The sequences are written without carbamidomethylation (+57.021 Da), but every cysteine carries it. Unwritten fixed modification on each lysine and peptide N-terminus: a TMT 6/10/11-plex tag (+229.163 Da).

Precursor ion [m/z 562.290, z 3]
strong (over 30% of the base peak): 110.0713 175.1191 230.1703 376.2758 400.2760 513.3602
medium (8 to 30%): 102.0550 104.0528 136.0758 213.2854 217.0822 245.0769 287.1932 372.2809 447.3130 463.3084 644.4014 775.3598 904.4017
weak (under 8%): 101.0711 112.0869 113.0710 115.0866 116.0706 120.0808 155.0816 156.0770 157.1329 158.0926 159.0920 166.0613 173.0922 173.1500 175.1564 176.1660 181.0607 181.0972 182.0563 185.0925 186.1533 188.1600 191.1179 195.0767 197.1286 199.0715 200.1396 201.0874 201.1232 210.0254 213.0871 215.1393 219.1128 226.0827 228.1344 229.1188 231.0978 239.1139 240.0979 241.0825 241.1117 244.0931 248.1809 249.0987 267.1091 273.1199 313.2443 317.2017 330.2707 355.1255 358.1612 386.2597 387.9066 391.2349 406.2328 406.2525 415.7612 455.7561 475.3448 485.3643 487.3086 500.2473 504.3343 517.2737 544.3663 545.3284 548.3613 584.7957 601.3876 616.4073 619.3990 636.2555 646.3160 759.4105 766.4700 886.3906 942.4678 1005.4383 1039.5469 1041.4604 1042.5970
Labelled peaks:
H immonium 110.07
tag ion 230.17
b3 513.36
b2 400.28
y1 175.12
b4 644.40
a2 372.28
y6 775.36
y7 904.40
b1 287.19
M immonium 104.05
E immonium 102.06
y1-NH3 158.09
a3 485.36
y5 646.32
y4 517.27
int. HE 267.11
b7 1039.55
b5 2+ 391.23
a4 616.41
b6 2+ 455.76
y8 1041.46
int. EN 244.09
int. HE-H2O 249.10
R-NH3 immonium 112.09
y2-NH3 273.12
int. NL-CO 200.14
int. EN-H2O 226.08
int. NL 228.13
int. HE-CO 239.11
y4-NH3 500.25
y7-H2O 886.39
int. LD-CO 201.12
b8 2+ 584.80
int. LD 229.12
Call: GLIMHEEENLDR
ID confidence: firm
Modifications: only the fixed ones
Elemental formula: C68[13C]4H118N19[15N]O24S
Intensity explained: 59%
Taxon: Homo sapiens

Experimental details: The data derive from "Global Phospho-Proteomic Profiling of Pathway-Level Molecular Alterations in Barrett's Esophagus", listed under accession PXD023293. The origin of the sample is Homo sapiens. Sample details: material: esophageal biopsy; multiplexed: Barrett's esophagus, paired adjacent normal and non-Barrett's control biopsies. Proteins were subjected to digestion with trypsin. The spectra were recorded on Q Exactive HF-X. Multiply charged fragments may be listed at their singly charged m/z, since the data were charge-deconvoluted.